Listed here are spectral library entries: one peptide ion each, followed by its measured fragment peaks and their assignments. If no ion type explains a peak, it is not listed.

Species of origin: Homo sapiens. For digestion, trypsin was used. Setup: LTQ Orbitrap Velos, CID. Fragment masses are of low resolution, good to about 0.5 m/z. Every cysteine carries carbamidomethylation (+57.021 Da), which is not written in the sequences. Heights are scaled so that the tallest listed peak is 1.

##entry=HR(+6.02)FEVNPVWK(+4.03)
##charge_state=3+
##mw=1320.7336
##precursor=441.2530
1. 159.1: 0.21 immonium W
2. 324.3: 0.43 y5^2
3. 337.3: 0.36 y2
4. 338.4: 0.46 b5^2
5. 395.3: 1.00 b6^2
6. 493.2: 0.34 b8^2
7. 533.3: 0.48 y4
8. 576.2: 0.31 b4
9. 586.4: 0.21 b9^2
10. 789.3: 0.24 b6
Posterior probability: 95%

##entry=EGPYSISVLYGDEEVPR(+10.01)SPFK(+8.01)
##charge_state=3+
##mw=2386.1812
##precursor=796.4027
1. 516.2: 0.05 b5-18
2. 611.2: 0.10 y10^2
3. 639.9: 0.16 y11^2
4. 721.2: 0.19 y12^2
5. 734.5: 0.20 b7 or y19^3
6. 749.5: 0.11 y6
7. 761.7: 0.11 b14-18^2
8. 827.3: 0.11 y14^2
9. 848.6: 0.03 y7
10. 871.1: 1.00 y15^2
11. 927.6: 0.62 y16^2
12. 970.9: 0.22 y17^2
13. 977.7: 0.03 y8
14. 1106.5: 0.08 y9
15. 1107.6: 0.06 y9+i
Posterior probability: 99%

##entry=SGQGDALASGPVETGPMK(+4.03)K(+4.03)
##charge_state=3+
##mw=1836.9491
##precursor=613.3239
1. 498.2: 0.11 b6-18 or y9^2
2. 526.4: 0.16 y10^2
3. 585.4: 0.10 b13^2
4. 661.7: 0.24 y13^2
5. 669.3: 0.10 y6
6. 697.9: 0.16 y14^2
7. 755.0: 0.36 y15^2
8. 783.2: 1.00 y16^2
9. 847.7: 0.18 y17^2
Posterior probability: 99%